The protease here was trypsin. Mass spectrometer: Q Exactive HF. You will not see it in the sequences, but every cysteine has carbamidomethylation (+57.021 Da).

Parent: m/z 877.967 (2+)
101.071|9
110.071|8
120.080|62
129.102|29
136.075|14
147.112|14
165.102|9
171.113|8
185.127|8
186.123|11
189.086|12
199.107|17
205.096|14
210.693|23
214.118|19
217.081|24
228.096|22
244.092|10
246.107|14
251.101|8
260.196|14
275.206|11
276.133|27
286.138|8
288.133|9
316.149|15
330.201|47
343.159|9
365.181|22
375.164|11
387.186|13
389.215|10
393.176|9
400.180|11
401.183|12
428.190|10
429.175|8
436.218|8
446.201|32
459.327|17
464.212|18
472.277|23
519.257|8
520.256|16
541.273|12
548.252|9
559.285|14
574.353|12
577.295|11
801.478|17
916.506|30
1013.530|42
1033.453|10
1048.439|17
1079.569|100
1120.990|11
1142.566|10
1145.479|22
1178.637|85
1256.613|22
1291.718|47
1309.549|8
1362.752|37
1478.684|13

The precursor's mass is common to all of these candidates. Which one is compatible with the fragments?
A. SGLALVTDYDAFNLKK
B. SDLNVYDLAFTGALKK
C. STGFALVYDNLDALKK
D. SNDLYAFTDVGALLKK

Result: C, STGFALVYDNLDALKK. Compare the matched b and y ions: 2 for A, 4 for B, 15 for C and 2 for D.

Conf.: near certain
What each peak is:
  147.112 y1
  275.206 y2
  459.327 y4
  574.353 y5
  801.478 y7
  916.506 y8
  1079.569 y9
  1178.637 y10
  1291.718 y11
  1362.752 y12
  189.086 b2
  246.107 b3
  393.176 b4
  464.212 b5
  577.295 b6
  129.102 y1-18
  228.096 b3-18
  375.164 b4-18
  446.201 b5-18
  559.285 b6-18
  365.181 a4
  436.218 a5
  185.127 int(AL)
  205.096 int(GF)
  276.133 int(GFA)
  343.159 int(DNL)
  389.215 int(GFAL)
  120.080 imm(F)
  136.075 imm(Y)